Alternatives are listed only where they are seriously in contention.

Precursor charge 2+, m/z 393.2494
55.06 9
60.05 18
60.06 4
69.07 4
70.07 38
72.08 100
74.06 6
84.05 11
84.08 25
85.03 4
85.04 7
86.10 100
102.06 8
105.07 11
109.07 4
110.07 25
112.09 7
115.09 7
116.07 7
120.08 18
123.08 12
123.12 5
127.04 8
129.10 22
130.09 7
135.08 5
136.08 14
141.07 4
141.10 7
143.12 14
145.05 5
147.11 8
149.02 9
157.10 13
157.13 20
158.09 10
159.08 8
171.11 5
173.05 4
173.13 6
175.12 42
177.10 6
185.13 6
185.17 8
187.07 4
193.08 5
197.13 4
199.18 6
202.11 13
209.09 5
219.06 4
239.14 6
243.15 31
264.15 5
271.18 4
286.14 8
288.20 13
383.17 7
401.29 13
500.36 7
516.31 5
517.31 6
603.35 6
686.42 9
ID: VGEVIIR, very strong
Elemental formula: C35H64N10O10
Mass error: +4.5 ppm
Matched intensity: 46%
Backbone bonds with an ion: 6 of 6
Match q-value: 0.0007
Protein match: Urease subunit alpha (ureC, A0A0K2G9Q9)
Protein positions: 370-376
Organism: Nitrospira moscoviensis
Stretches of unproven order: none
Peak assignments: imm L/I at 86.10, imm V at 72.08, y1 at 175.12, a2 at 129.10, y3 at 401.29, y2 at 288.20, b2 at 157.10, imm E-H2O at 84.05, y1-NH3 at 158.09, y6 at 686.42, imm E at 102.06, b3 at 286.14, internal GE-CO at 159.08, y4 at 500.36, imm R-NH3 at 112.09, y2-NH3 at 271.18, internal GE at 187.07

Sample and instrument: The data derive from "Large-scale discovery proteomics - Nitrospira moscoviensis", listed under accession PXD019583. The sample was obtained from Nitrospira moscoviensis. Sample details: strain: M-1; genome: NZ_CP011801.1; material: cells; medium: NOB mineral salts medium with nitrite; setting: membrane bioreactor, steady state; extract: membrane protein fraction (DDM solubilised). Digestion of the proteins employed trypsin. For these measurements the instrument was Q Exactive.